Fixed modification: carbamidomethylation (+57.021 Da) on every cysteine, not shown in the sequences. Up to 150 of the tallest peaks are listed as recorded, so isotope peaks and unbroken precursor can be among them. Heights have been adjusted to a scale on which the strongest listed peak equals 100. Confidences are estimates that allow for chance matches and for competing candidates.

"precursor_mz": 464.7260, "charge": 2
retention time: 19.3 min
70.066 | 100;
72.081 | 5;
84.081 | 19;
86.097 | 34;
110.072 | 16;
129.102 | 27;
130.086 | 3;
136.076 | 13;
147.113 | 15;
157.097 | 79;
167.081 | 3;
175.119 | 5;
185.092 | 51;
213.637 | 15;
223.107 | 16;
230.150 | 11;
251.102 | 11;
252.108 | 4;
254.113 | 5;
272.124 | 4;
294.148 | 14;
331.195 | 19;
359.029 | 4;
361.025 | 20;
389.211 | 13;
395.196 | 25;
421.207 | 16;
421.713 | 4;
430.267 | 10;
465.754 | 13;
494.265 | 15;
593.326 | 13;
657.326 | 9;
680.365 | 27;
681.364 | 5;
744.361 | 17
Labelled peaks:
* 147.113 = y1 +K
* 294.148 = y2 +M(ox)
* 395.196 = y3 +T
* 494.265 = y4 +V
* 657.326 = y5 +Y
* 744.361 = y6 +S
* 421.207 = y7 2+ +P
* 185.092 = b2 +SP
* 272.124 = b3 +S
* 129.102 = y1-H2O
* 130.086 = y1-NH3
* 230.150 = y2-CH4SO
* 331.195 = y3-CH4SO
* 430.267 = y4-CH4SO
* 593.326 = y5-CH4SO
* 680.365 = y6-CH4SO
* 389.211 = y7-CH4SO 2+
* 167.081 = b2-H2O
* 254.113 = b3-H2O
* 157.097 = a2
* 223.107 = internal-SY-CO
* 251.102 = internal-SY
* 70.066 = Imm-P
* 72.081 = Imm-V
* 84.081 = Imm-K-NH3
* 136.076 = Imm-Y
* 252.108 = internal-SY M+1
* 681.364 = y6-CH4SO M+1
Candidate: SPSYVTM(ox)K - firm, 99%
Modifications: oxidation on M7; Monoisotopic mass: 927.4372 Da; Bond coverage: 7 of 7; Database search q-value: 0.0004; Species: Dreissena polymorpha; Residues whose order the peaks leave open: none

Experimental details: Sample species: Dreissena polymorpha. Proteins were digested with trypsin. MS used: Q Exactive HF.